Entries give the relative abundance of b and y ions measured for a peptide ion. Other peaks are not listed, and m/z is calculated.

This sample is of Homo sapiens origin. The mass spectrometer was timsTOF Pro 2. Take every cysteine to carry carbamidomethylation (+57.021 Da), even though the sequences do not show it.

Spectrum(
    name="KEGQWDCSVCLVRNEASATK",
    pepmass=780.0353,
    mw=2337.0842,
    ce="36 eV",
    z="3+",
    mz=[319.198,443.225,545.735,720.352,731.826,744.331,797.887,855.401,931.420,975.522,1012.470,1040.981,1045.973,1096.497,1105.502,1248.636,1618.746],
    intensity=[7,83,56,75,82,52,65,16,51,51,63,100,70,96,85,45,7],
    ion=["y3","b4","b9²⁺","y7","b12²⁺","b6","y14²⁺","y15²⁺","b15²⁺","y9","y17²⁺","y18²⁺","b18²⁺","b19²⁺","y19²⁺","y11","b13"]
)

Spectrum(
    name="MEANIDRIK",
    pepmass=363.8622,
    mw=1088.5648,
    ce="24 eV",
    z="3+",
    mz=[379.730,415.248,416.298,472.237,479.769,531.325,644.409,758.452,829.489],
    intensity=[52,100,54,51,38,45,51,30,26],
    ion=["y6²⁺","y7²⁺","y3","b8²⁺","y8²⁺","y4","y5","y6","y7"]
)

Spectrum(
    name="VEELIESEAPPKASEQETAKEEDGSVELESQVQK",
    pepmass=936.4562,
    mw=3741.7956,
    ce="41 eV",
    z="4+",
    mz=[471.245,697.364,713.372,718.373,831.457,938.960,1067.511],
    intensity=[59,100,57,88,74,81,93],
    ion=["b4","b13²⁺","b6","y6","y7","y17²⁺","y19²⁺"]
)

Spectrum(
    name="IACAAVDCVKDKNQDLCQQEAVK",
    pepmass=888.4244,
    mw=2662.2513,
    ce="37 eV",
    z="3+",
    mz=[317.218,416.196,431.708,586.302,701.329,844.890,901.432,981.972,1089.020,1090.520,1124.538,1160.057,1240.072,1332.621],
    intensity=[79,68,100,47,54,61,91,92,97,33,51,68,75,33],
    ion=["y3","b4","y7²⁺","b6","b7","b15²⁺","b16²⁺","y16²⁺","y18²⁺","y9","y19²⁺","y20²⁺","y21²⁺","y11"]
)

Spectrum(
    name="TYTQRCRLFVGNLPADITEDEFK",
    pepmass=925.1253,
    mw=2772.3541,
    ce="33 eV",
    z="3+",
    mz=[294.181,423.224,768.341,805.417,881.425,946.975,1140.576,1164.542,1176.076,1240.597],
    intensity=[75,68,52,66,40,31,59,37,20,100],
    ion=["y2","y3","y6","b13²⁺","y7","b16²⁺","y19²⁺","y10","b20²⁺","b21²⁺"]
)

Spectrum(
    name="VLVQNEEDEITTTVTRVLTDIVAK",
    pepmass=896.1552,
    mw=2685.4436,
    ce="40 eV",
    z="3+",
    mz=[312.228,317.218,430.302,440.287,554.330,646.377,683.372,708.925,759.448,759.461,812.415,815.991,858.529,880.512,938.025,1002.547,1056.484,1067.068,1115.678,1124.089,1188.119,1237.653],
    intensity=[36,15,29,35,47,34,32,7,48,39,23,100,25,49,42,64,28,24,26,71,88,46],
    ion=["b3","y3","y4","b4","b5","y6","b6","y13²⁺","y14²⁺","y7","b7","y15²⁺","y8","y16²⁺","y17²⁺","y18²⁺","b9","y19²⁺","y10","y20²⁺","y21²⁺","y22²⁺"]
)